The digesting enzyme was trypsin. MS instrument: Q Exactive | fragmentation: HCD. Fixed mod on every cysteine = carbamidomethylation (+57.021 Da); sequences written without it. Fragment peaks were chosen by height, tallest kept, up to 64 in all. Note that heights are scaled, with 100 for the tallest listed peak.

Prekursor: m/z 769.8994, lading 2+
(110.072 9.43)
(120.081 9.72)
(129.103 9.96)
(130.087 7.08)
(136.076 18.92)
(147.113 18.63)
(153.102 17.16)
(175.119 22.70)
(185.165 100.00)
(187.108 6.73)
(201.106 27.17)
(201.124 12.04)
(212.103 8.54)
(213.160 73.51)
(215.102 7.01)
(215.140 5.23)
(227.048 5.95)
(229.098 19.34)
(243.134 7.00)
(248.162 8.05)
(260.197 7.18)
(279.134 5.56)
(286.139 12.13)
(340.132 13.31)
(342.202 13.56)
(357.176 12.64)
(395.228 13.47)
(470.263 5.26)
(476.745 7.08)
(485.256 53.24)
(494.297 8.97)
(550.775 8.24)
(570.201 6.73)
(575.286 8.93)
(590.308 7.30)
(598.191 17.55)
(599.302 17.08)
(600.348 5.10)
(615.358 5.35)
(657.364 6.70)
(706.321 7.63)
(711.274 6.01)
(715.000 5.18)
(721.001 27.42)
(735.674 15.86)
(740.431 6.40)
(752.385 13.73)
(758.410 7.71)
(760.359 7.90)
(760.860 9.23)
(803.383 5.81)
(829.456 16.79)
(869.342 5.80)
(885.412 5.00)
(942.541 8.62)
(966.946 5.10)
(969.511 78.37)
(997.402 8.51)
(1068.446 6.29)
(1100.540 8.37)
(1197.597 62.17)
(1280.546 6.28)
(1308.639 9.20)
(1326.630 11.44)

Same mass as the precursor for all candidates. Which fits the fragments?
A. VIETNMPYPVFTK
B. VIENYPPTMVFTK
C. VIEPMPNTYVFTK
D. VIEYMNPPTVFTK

C
b and y ion matches: 9 for A, 9 for B, 15 for C and 9 for D.

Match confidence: high, 99%
Marked peaks:
120.081 → imm(F)
129.103 → y1-18
130.087 → y1-17
136.076 → imm(Y)
147.113 → y1
185.165 → a2
201.106 → internal PM-28
212.103 → internal PN
213.160 → b2
215.140 → internal IE-28
229.098 → internal PM
243.134 → internal IE
248.162 → y2
342.202 → b3
395.228 → y3
476.745 → y8-17^2+
485.256 → y8^2+
494.297 → y4
550.775 → y9^2+
575.286 → internal PNTYV
599.302 → y10^2+
657.364 → y5
758.410 → y6
969.511 → y8
1100.540 → y9
1197.597 → y10
1308.639 → y11-18
1326.630 → y11